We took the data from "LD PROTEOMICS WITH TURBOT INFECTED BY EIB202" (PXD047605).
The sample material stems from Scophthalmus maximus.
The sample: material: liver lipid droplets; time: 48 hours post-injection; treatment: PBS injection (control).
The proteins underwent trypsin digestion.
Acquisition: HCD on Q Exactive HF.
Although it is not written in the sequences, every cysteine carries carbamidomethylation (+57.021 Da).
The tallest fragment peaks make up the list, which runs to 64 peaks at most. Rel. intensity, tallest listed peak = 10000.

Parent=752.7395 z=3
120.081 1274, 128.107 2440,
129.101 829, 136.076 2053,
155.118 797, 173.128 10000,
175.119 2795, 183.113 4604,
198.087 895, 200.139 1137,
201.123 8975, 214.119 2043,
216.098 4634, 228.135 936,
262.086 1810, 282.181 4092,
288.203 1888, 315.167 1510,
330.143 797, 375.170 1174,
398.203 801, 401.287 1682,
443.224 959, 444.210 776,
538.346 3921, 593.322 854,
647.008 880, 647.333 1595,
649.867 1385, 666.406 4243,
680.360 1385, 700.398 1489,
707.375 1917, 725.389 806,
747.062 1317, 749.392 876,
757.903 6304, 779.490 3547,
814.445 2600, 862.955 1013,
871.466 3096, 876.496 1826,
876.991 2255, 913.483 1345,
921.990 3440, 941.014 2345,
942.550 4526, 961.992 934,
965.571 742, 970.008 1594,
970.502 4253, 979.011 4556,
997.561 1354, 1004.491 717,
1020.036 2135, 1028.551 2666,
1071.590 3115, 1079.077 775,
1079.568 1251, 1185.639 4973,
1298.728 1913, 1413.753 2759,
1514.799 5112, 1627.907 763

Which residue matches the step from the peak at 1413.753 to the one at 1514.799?
They sit 101.046 apart, and that matches threonine (T) (residue mass 101.048).

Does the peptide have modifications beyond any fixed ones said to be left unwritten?
No modifications to list.

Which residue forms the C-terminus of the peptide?
R (arginine).

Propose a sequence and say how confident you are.
VTVNTNITDLNEYLQHILR
Probability: 99%
Also possible: none

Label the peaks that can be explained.
- 175.12: y1
- 288.20: y2
- 401.29: y3
- 538.35: y4
- 666.41: y5
- 779.49: y6
- 942.55: y7
- 1071.59: y8
- 1185.64: y9
- 593.32: y9²⁺
- 1298.73: y10
- 649.87: y10²⁺
- 1413.75: y11
- 707.38: y11²⁺
- 1514.80: y12
- 757.90: y12²⁺
- 814.45: y13²⁺
- 871.47: y14²⁺
- 921.99: y15²⁺
- 979.01: y16²⁺
- 1028.55: y17²⁺
- 1079.08: y18²⁺
- 201.12: b2
- 749.39: y12-NH3²⁺
- 862.96: y14-NH3²⁺
- 913.48: y15-NH3²⁺
- 970.01: y16-H2O²⁺
- 970.50: y16-NH3²⁺
- 1020.04: y17-NH3²⁺
- 183.11: b2-H2O
- 282.18: b3-H2O
- 725.39: b7-NH3
- 173.13: a2
- 747.06: parent-NH3³⁺
- 198.09: int(NT-H2O)
- 200.14: int(NI-CO)
- 214.12: int(VN)
- 216.10: int(NT)
- 228.14: int(NI)
- 315.17: int(TVN)
- 330.14: int(NTN)
- 443.22: int(NTNI)
- 444.21: int(NITD)
- 136.08: Y immonium

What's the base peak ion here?
m/z 173.128, ion a2, the first 2 residues (VT), charge 1+, minus CO.